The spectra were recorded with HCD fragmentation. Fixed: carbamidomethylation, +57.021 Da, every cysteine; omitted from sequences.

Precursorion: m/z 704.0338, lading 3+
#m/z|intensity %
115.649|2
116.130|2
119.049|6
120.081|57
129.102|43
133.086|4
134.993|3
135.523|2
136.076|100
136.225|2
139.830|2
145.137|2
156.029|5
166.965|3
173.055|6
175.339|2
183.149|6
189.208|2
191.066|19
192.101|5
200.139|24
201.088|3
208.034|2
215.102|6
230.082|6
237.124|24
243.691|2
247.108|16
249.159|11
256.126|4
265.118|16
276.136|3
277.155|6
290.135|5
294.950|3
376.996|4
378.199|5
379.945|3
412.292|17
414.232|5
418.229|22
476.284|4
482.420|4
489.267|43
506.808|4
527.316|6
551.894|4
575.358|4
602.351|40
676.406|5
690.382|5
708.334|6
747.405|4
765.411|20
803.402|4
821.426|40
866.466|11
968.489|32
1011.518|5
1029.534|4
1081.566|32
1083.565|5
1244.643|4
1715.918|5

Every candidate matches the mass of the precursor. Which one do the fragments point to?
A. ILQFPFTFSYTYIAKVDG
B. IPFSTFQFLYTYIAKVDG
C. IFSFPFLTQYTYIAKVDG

Option B. The matched b and y ions number 10 for A, 12 for B and 10 for C.

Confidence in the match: 99%
Peak identities: 191.066 = y2 | 290.135 = y3 | 418.229 = y4 | 489.267 = y5 | 602.351 = y6 | 765.411 = y7 | 866.466 = y8 | 1029.534 = y9 | 821.426 = b7 | 968.489 = b8 | 1081.566 = b9 | 1244.643 = b10 | 173.055 = y2-H2O | 747.405 = y7-H2O | 1011.518 = y9-H2O | 803.402 = b7-H2O | 183.149 = a2 | 200.139 = AK internal | 215.102 = VD internal | 237.124 = YT-CO internal | 247.108 = YT-H2O internal | 249.159 = LY-CO internal | 265.118 = YT internal | 276.136 = FQ internal | 277.155 = LY internal | 412.292 = IAKV internal | 414.232 = AKVD internal | 476.284 = YIAK internal | 708.334 = PFSTFQ internal | 120.081 = imm F | 136.076 = imm Y